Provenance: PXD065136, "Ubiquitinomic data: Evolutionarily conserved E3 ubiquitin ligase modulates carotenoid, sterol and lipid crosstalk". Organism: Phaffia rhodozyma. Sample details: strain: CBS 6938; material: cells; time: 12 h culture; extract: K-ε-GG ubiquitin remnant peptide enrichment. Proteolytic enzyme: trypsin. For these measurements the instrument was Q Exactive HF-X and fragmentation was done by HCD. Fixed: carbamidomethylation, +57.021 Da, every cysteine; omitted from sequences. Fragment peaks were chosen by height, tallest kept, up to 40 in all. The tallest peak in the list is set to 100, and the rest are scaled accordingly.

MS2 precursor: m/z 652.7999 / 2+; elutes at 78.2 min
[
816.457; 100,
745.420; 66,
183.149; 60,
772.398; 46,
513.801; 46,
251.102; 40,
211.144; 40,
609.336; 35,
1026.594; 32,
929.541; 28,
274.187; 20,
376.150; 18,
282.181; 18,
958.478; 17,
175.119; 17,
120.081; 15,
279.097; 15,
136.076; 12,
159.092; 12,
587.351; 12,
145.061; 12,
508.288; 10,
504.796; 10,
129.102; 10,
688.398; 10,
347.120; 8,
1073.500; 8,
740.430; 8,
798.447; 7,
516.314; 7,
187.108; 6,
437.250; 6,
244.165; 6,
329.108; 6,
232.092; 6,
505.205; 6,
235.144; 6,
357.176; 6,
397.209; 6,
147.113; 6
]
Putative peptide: SGSDWYTAYVR (prob. 0.99)
Modifications: none
Elemental formula: C59H81N15O19
Theoretical neutral mass: 1303.5833 Da
Precursor mass error: +1.5 ppm
Share of listed intensity explained: 27%
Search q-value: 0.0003
Species: Phaffia rhodozyma
Neutral mass: 1303.585 Da
Assignments: y1 at 175.119 | y2 at 274.187 | y3 at 437.250 | y4 at 508.288 | y5 at 609.336 | y6 at 772.398 | y7 at 958.478 | y8 at 1073.500 | b2 at 145.061 | b3 at 232.092 | b4 at 347.120 | b4-H2O at 329.108 | imm Y at 136.076 | imm W at 159.092
Further peaks fit a co-eluting peptide: DYPLAGTALEVR (2+, m/z 652.85): b2 at 279.097 | b3 at 376.150 | y4 at 516.314 | y5 at 587.351 | y6 at 688.398 | y7 at 745.420 | y8 at 816.457 | y9 at 929.541 | y10 at 1026.594